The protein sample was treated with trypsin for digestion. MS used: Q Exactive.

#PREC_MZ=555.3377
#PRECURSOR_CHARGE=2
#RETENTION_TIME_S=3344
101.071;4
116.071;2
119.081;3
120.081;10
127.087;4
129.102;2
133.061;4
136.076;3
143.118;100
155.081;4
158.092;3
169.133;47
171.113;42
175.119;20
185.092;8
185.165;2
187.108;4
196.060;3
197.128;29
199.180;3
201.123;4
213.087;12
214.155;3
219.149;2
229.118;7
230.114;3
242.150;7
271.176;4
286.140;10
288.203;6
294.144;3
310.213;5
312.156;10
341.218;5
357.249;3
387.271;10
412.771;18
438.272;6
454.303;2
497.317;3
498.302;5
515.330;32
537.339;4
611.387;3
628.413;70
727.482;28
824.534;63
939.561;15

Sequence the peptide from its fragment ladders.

The 2+ precursor ion, m/z 555.3377, has neutral mass 1108.661 Da.

From a start of water plus a proton (19.018), the y ions read from the C-terminal end:
y1 175.119: +156.101 = R
y2 288.203: +113.084 = L/I
y3 387.271: +99.068 = V
y4 515.330: +128.059 = Q
y5 628.413: +113.083 = L/I
y6 727.482: +99.069 = V
y7 824.534: +97.052 = P
y8 939.561: +115.027 = D
The gap from the last y ion to the whole peptide (MH+) is 170.11, which corresponds to a gap that could be A + V, or G + L/I

In the b series, reading runs from the N-terminus and begins at a proton (1.007):
b2 171.113: +170.106 = a gap that could be A + V, or G + L/I
b3 286.140: +115.027 = D

Reading, N- to C-terminus: (170.106 Da)DPVLQVLR (unresolved stretches are given as masses). Read L as L or I.

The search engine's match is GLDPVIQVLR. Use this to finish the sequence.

The gap of 170.106 is GL, calculated 170.106.
The peptide's calculated mass is 1108.660 Da.

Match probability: 99%
Ions assigned: [(101.071, "Q immonium"), (143.118, "a2"), (158.092, "y1-NH3"), (169.133, "internal PV-CO"), (171.113, "b2"), (175.119, "y1"), (185.092, "internal DP-CO"), (197.128, "internal PV"), (201.123, "internal LD-CO"), (213.087, "internal DP"), (214.155, "internal IQ-CO"), (229.118, "internal LD"), (242.150, "internal IQ"), (271.176, "y2-NH3"), (286.140, "b3"), (288.203, "y2"), (310.213, "internal PVI"), (312.156, "internal DPV"), (341.218, "internal VIQ"), (387.271, "y3"), (412.771, "y7 2+"), (438.272, "internal PVIQ"), (454.303, "internal IQVL"), (497.317, "y4-H2O"), (498.302, "y4-NH3"), (515.330, "y4"), (537.339, "internal PVIQV"), (611.387, "y5-NH3"), (628.413, "y5"), (727.482, "y6"), (824.534, "y7"), (939.561, "y8")]